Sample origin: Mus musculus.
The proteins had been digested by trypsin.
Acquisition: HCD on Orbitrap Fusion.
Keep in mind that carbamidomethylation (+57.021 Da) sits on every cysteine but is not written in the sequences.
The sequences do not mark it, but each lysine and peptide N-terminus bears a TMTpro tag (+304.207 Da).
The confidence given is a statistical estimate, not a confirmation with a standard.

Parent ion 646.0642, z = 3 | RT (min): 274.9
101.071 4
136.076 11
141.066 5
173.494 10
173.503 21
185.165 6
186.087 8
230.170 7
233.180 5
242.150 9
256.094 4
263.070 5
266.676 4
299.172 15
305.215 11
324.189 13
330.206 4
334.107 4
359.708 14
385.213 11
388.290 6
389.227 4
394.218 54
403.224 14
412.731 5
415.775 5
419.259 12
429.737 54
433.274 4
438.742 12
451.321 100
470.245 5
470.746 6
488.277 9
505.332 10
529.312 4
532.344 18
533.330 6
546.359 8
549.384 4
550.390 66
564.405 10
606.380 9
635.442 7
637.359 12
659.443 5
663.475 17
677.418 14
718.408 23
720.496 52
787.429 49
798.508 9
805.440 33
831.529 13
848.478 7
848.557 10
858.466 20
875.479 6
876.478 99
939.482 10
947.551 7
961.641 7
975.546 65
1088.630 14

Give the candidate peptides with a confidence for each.
1) NLDASAVIQGLVK - 99%

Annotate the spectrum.
451.321 [y1], 876.478 [b6], 550.390 [y2], 975.546 [b7], 720.496 [y4], 787.429 [b5-H2O], 805.440 [b5], 718.408 [b4], 858.466 [b6-H2O], 532.344 [b2], 663.475 [y3], 299.172 [int IQG], 1088.630 [b8], 831.529 [y5-NH3], 419.259 [b1], 305.215 [tag ion], 848.557 [y5], 242.150 [int IQ], 186.087 [int QG], 947.551 [a7], 848.478 [a6], 961.641 [y6], 101.071 [imm. Q]